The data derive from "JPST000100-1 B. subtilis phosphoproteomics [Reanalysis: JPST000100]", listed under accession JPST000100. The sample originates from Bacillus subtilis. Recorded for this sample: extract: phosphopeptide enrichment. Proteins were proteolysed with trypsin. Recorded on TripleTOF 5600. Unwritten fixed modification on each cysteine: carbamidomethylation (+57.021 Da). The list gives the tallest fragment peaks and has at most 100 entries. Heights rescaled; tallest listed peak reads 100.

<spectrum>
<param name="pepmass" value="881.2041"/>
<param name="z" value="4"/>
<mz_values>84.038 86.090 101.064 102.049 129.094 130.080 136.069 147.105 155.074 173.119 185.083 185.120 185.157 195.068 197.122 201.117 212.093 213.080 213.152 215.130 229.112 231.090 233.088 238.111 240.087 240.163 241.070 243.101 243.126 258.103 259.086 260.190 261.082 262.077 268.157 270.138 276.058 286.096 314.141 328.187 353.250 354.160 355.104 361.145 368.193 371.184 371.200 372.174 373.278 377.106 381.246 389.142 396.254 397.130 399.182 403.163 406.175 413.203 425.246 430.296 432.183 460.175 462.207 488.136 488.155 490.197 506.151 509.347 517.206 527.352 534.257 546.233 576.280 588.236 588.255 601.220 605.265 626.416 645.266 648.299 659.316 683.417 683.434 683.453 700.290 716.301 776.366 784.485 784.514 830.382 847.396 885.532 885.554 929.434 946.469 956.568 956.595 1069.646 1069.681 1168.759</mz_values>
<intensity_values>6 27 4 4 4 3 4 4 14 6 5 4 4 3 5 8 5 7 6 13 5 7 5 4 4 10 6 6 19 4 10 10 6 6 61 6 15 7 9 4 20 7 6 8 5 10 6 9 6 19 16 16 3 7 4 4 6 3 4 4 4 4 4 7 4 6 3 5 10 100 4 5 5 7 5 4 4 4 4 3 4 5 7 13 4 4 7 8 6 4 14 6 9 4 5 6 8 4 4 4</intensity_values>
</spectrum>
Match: LEQYGGQAVSSIEELMETCDIVIATTGVPGLIK
ID confidence: fairly high, 90%
Cleavages seen: 15 of 32 | Neutral mass: 3520.787 Da
Matched peaks:
y3: 373.278
y4: 430.296
y5: 527.352
y6: 626.416
y7: 683.453
y8: 784.485
y9: 885.532
y10: 956.568
y11: 1069.646
b3: 371.200
b4: 534.257
b6: 648.299
b7: 776.366
b8: 847.396
b9: 946.469
b3-NH3: 354.160
b8-NH3: 830.382
b9-NH3: 929.434
int DIV: 328.187
int IEE: 372.174
int PGLI: 381.246
int TCDI: 490.197
int ETCD: 506.151